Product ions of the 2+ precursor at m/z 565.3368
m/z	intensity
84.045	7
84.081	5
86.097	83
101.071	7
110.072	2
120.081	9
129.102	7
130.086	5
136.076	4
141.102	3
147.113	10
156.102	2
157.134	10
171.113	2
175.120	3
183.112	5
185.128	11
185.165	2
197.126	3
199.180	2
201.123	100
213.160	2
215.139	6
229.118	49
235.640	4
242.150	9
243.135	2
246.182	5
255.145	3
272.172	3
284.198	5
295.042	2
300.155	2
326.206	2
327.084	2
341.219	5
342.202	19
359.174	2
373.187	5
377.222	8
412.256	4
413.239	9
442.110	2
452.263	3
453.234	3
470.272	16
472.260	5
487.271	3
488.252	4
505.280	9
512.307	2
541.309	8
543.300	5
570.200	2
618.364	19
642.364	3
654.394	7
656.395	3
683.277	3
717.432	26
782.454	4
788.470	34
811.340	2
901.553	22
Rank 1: DILAVLQMVK
Probability correct: 99%
Modifications: none | Formula: C51H92N12O14S | Calculated mass: 1128.6577 Da | Precursor mass error: +1.2 ppm | Explained intensity: 80% | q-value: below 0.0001 | Precursor neutral mass: 1128.659 Da | Order not fixed by the main ion series: D1-I2
Labelled peaks: Imm-Q-NH3 84.045 | Imm-K-NH3 84.081 | Imm-L/I 86.097 | Imm-Q 101.071 | y1-H2O 129.102 | y1-NH3 130.086 | y1 147.113 | internal LA-CO 157.134 | internal AV 171.113 | internal LA 185.128 | internal VL-CO 185.165 | a2 201.123 | internal VL 213.160 | b2 229.118 | internal LQ 242.150 | y2 246.182 | internal LAV 284.198 | internal VLQ 341.219 | b3 342.202 | internal QMV 359.174 | internal LQM 373.187 | y3 377.222 | internal AVLQ 412.256 | b4 413.239 | internal VLQM 472.260 | y4-H2O 487.271 | y4-NH3 488.252 | y4 505.280 | b5 512.307 | y5 618.364 | y6 717.432 | y7 788.470 | y8 901.553

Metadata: Sample origin: Maribacter sp. MAR_2009_72. The study asks how particle-associated Maribacter strains degrade laminarin without a canonical polysaccharide utilization locus. Maribacter sp. MAR_2009_72 was grown on limiting casamino acids alone or with added laminarin, glucose or galactose, in triplicate cultures, and whole-cell proteomes were compared. Sample details: strain: MAR_2009_72 (DSM 29384); material: cells; medium: HaHa_100V with 0.3 g/L casamino acids; treatment: galactose; dose: 2 g/L; time: harvest at OD600 0.25. Enzyme used for proteolysis: trypsin. Acquisition details: instrument Q Exactive HF, fragmentation HCD.